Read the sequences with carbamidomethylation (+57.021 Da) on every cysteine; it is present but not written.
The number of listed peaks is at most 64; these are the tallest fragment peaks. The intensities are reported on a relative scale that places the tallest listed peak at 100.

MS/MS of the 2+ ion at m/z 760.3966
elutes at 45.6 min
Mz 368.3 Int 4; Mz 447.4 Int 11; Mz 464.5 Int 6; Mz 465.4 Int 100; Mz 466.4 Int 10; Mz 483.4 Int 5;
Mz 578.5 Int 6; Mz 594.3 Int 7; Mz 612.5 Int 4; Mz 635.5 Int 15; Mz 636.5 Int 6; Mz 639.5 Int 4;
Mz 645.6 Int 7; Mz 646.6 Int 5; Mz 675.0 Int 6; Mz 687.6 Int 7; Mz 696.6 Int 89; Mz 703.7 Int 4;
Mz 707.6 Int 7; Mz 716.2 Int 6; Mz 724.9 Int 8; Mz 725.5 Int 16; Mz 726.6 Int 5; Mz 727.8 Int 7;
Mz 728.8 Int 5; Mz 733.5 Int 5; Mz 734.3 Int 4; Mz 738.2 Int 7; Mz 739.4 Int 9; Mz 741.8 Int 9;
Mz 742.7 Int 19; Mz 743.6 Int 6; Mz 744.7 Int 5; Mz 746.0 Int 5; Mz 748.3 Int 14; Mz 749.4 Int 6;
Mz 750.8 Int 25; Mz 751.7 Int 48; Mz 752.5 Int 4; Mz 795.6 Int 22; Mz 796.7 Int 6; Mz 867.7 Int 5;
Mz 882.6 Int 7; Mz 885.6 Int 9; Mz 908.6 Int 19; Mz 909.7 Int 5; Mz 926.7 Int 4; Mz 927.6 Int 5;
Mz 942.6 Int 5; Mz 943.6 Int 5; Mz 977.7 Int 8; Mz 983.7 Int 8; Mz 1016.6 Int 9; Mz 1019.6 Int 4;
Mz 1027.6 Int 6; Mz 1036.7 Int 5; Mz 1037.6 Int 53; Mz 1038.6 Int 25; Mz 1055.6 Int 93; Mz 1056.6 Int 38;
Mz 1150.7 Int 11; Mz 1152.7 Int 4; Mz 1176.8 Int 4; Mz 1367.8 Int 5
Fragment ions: y3 368.3 | y4-H2O 447.4 | y4 465.4 | y4 M+1 466.4 | b6 483.4 | y5 578.5 | b7-H2O 594.3 | b7 612.5 | y6 635.5 | y6 M+1 636.5 | y13++ 696.6 | b8-H2O 707.6 | b8 725.5 | b8 M+1 726.6 | precursor-H2O++ 751.7 | y7 795.6 | y7 M+1 796.7 | b9-H2O 867.7 | b9 885.6 | y8 908.6 | y8 M+1 909.7 | b10 942.6 | y9-H2O 1019.6 | a11 1027.6 | y9 1037.6 | y9 M+1 1038.6 | b11 1055.6 | b11 M+1 1056.6 | y10 1150.7 | b12 1152.7 | b14 1367.8
Candidate peptides:
#1 AGPGSLELCGLPSQK[Label:13C(6)], very strong
Formula: C58[13C]6H108N18O22S | Intensity explained: 73% | Backbone bonds with an ion: 10 of 14 | Source protein: Ribosomal RNA processing protein 1 homolog B (RRP1B, Q14684) | Taxon: Homo sapiens | Observed mass: 1518.779 Da | Order taken from the database: A1-G2, P3-S5, S13-Q14

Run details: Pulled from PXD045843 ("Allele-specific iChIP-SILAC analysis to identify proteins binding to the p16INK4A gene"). The specimen is from Homo sapiens. Conditions of this sample: strain: HCT116; material: cells; treatment: anti-FLAG immunoprecipitation (iChIP of p16INK4A locus). Cleavage enzyme: trypsin. Spectra were recorded on LTQ Orbitrap Velos using CID fragmentation. Expect fragment mass errors of up to 0.5 m/z.